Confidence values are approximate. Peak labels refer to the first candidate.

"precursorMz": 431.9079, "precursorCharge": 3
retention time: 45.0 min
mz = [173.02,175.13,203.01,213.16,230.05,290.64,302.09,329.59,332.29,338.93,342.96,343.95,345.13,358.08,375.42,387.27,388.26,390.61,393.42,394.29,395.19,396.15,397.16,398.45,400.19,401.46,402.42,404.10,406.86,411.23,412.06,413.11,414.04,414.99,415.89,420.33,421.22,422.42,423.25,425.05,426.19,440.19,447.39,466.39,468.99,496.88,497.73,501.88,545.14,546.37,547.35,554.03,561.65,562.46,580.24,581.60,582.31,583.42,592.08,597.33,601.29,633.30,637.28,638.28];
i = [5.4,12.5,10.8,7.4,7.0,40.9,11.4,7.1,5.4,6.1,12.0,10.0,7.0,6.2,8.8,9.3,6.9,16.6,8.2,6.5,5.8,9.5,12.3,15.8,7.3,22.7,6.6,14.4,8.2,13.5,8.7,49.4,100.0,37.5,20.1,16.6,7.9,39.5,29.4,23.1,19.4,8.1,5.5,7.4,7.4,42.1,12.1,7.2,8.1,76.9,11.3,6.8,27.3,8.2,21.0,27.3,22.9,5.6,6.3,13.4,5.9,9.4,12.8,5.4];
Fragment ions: 175.13: y1, 580.24: y6, 290.64: y6^2, 390.61: y8^2, 440.19: y9^2, 496.88: y10^2, 546.37: y11^2, 203.01: b2, 302.09: b3, 601.29: b6, 397.16: b4-H2O or b8-H2O^2
Possible sequences:
1. MAVLVSLPGGGHR	0.99
Mods: none; Chemical formula: C56H96N18O15S; Monoisotopic mass: 1292.7023 Da; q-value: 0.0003; Measured neutral mass: 1292.702 Da; Order not fixed by the main ion series: M1-A2, P8-H12

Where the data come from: The proteins were cleaved with trypsin. Method used for fragmentation: CID. Fragments were measured at unit resolution, so match them within 0.5 m/z.